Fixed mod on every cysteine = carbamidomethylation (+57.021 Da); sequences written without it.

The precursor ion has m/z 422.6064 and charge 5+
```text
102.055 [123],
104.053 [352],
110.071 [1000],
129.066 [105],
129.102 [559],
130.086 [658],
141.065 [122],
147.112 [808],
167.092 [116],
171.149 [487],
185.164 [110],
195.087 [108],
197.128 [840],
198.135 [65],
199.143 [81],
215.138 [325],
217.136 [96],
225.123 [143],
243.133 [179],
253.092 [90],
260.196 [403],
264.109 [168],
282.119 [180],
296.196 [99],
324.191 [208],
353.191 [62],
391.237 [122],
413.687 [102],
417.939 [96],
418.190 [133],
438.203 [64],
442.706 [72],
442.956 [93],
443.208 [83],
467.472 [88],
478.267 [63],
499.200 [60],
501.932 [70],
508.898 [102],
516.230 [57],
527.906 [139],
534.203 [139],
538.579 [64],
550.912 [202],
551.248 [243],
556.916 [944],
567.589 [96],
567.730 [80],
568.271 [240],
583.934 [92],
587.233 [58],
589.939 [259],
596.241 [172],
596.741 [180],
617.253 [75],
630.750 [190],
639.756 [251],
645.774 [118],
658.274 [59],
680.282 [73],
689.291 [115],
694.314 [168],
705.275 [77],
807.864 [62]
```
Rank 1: ELVVSGHHDEREEGGSMIK (99%)
Monoisotopic mass: 2107.9957 Da; Mass error: -0.0 ppm; Explained intensity: 63%; Bonds covered: 11 of 18; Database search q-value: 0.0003; Protein match: Bm16888 (Bm16888, A0A0H5SQC3); Species: Brugia malayi; Observed mass: 2107.996 Da; Order not shown by the fragments: E1-L2, H8-D9, E10-G15
Fragment annotation: a1 = 102.055 | Imm-M = 104.053 | Imm-H = 110.071 | y1-H2O = 129.102 | y1-NH3 = 130.086 | y1 = 147.112 | int. GH-CO = 167.092 | int. VV-CO = 171.149 | int. GH = 195.087 | int. VV = 199.143 | a2 = 215.138 | b2-H2O = 225.123 | b2 = 243.133 | int. HD = 253.092 | y2 = 260.196 | int. SGH-H2O = 264.109 | int. SGH = 282.119 | b3-H2O = 324.191 | y3 = 391.237 | y4 = 478.267 | y13(3+) = 508.898 | y14(3+) = 527.906 | y15(3+) = 556.916 | y10(2+) = 568.271 | y16(3+) = 589.939 | y12(2+) = 694.314 | b15-NH3(2+) = 807.864

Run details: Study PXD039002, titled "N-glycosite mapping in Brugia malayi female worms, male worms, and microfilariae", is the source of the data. The specimen is from Brugia malayi. Experimental condition: material: whole worms; time: adult male; treatment: PNGase F deglycosylation in 18O water; extract: total tryptic peptides (no enrichment). Proteins were digested with trypsin. Analysis was carried out on Q Exactive.